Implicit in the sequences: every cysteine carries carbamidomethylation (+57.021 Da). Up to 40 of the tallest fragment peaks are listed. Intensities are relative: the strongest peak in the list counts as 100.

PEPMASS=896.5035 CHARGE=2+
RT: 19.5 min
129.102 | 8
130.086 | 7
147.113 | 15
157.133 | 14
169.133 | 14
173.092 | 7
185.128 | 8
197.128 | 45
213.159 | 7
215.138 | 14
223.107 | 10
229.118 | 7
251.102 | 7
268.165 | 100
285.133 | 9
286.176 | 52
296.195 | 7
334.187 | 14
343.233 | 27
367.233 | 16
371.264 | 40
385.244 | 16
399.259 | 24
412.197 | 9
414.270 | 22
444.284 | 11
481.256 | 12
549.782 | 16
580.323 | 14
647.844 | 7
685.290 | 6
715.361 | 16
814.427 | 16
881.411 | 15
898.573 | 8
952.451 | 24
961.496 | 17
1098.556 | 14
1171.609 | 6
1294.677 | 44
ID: LTAIVPVHFVGEDAPVK
Confidence: 0.99
Mods: none; Calculated mass: 1790.9931 Da; Residues the ladder does not order: L1-T2, P6-V7, G11-D13, P15-V16
Marked peaks:
129.102 | 8 = y1-H2O
130.086 | 7 = y1-NH3
147.113 | 15 = y1
157.133 | 14 = AI-CO internal
169.133 | 14 = ?
173.092 | 7 = TA internal
185.128 | 8 = AI internal
197.128 | 45 = b2-H2O
213.159 | 7 = IV internal
215.138 | 14 = b2
223.107 | 10 = ?
229.118 | 7 = ?
251.102 | 7 = ?
268.165 | 100 = b3-H2O
285.133 | 9 = HF internal
286.176 | 52 = b3
296.195 | 7 = VPV internal
334.187 | 14 = PVH internal
343.233 | 27 = y3
367.233 | 16 = ?
371.264 | 40 = a4
385.244 | 16 = TAIV internal
399.259 | 24 = b4
412.197 | 9 = ?
414.270 | 22 = y4
444.284 | 11 = ?
481.256 | 12 = y9 2+
549.782 | 16 = y10 2+
580.323 | 14 = PVHFV internal
647.844 | 7 = y12 2+
685.290 | 6 = ?
715.361 | 16 = y7
814.427 | 16 = y8
881.411 | 15 = ?
898.573 | 8 = ?
952.451 | 24 = ?
961.496 | 17 = y9
1098.556 | 14 = y10
1171.609 | 6 = ?
1294.677 | 44 = y12

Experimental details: For digestion, trypsin was used. Fragmentation: HCD; instrument: Q Exactive.